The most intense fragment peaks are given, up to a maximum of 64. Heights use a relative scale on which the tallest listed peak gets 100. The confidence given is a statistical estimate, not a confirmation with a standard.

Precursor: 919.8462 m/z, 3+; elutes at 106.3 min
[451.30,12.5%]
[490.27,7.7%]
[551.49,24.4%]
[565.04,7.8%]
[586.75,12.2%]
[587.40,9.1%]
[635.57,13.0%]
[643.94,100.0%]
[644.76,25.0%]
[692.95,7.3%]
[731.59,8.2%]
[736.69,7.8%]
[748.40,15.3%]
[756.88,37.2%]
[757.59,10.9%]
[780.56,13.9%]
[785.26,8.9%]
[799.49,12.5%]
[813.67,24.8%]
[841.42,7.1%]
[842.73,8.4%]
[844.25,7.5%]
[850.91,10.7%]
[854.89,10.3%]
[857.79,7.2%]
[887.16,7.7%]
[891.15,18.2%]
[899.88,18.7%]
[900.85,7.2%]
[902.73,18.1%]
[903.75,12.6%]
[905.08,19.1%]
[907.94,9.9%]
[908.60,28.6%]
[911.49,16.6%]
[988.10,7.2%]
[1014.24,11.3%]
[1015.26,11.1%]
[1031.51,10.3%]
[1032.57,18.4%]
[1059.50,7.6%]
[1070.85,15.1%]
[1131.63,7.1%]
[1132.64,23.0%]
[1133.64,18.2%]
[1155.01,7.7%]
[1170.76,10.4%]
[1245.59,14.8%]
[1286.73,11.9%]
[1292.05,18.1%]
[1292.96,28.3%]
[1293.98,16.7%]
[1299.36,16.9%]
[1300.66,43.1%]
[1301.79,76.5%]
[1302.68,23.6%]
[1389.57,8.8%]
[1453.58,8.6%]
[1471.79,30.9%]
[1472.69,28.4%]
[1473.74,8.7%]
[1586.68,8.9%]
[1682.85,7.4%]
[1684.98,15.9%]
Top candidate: (+304.21)-K(+304.21)IHNANPELTDGQIQAMLR (near certain, 99%)
Mods: a TMTpro tag on the N-terminus and a TMTpro tag on K1; Theoretical neutral mass: 2756.5253 Da; Explained intensity: 38%; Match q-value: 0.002; Species: Homo sapiens; Neutral mass: 2756.517 Da; Order taken from the database: K1-N4, A5-N6, P7-E8, D11-Q13, M17-L18
Assignments: y4 (490.27), y6 +IQ (731.59), y9 +DGQ (1031.51), y10 +T (1132.64), y11 +L (1245.59), y13 +PE (1471.79), y13++ (736.69), b4++ (551.49), b6 +AN (1286.73), b6++ (643.94), b9++ +PEL (813.67), b13++ (1014.24), b14++ +I (1070.85), b16+++ +QA (780.56), b18++ +ML (1292.05), y7-H2O (841.42), b15+++ or b8++ (756.88), y10 M+1 (1133.64), y13 M+1 (1472.69)

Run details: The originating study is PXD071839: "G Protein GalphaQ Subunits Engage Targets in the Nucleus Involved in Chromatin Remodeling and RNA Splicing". Sample origin: Homo sapiens. Cleaved with trypsin. Mass spectrometer: Orbitrap Fusion. Fragmentation method: CID. The fragment scans are low resolution (about ±0.5 m/z).